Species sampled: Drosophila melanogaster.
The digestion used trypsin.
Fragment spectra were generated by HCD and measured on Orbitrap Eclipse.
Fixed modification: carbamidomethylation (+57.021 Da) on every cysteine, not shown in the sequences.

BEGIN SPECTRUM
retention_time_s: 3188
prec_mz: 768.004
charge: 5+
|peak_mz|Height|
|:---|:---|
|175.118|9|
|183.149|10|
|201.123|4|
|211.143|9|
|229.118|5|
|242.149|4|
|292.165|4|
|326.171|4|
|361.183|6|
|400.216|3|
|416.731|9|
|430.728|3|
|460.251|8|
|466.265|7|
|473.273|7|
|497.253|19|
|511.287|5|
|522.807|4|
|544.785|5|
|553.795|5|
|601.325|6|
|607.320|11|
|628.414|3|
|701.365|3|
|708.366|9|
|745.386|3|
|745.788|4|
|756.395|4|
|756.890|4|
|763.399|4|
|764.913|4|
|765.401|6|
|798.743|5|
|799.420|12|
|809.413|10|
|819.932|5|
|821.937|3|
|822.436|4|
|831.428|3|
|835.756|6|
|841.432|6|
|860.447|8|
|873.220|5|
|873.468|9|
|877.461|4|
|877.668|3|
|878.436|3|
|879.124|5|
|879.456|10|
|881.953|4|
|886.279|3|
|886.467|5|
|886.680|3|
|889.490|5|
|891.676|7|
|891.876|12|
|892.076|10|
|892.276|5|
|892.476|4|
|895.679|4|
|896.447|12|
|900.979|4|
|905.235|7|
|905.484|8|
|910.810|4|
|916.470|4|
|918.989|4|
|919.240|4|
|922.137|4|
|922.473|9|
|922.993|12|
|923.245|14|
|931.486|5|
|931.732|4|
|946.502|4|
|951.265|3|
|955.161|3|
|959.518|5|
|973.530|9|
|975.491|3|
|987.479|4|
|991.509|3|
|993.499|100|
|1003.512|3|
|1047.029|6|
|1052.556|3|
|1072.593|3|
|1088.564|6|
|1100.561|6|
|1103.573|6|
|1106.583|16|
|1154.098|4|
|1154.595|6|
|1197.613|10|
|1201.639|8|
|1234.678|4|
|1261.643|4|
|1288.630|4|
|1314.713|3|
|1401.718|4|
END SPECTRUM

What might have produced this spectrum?
* IPLDGKSYVVELQSTLSDKTYTYKLPSTTFVADR: confident

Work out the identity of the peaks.
y1 175.118, a2 183.149, int LS 201.123, b2 211.143, int LD 229.118, int LQ 242.149, int YK 292.165, int PLD 326.171, y3 361.183, y4 460.251, y9^2+ 497.253, int PLDGK 511.287, y10-H2O^2+ 544.785, y10^2+ 553.795, b11^2+ 601.325, y5 607.320, y6 708.366, y33^5+ 745.386, y21^3+ 798.743, y7 809.413, y14^2+ 831.428, y22^3+ 841.432, y8-H2O 878.436, y23^3+ 879.124, y23^3+ M+1 879.456, y15^2+ 881.953, y8 896.447, b24^3+ 910.810, y24^3+ 922.137, y24^3+ M+1 922.473, y25^3+ 955.161, b9 973.530, y9-H2O 975.491, y9 993.499, y17^2+ 1003.512, y18^2+ 1047.029, b10 1072.593, y10-H2O 1088.564, y19^2+ 1103.573, y10 1106.583, y20^2+ 1154.098, y20^2+ M+1 1154.595, y21^2+ 1197.613, b11 1201.639, y11 1234.678, y22^2+ 1261.643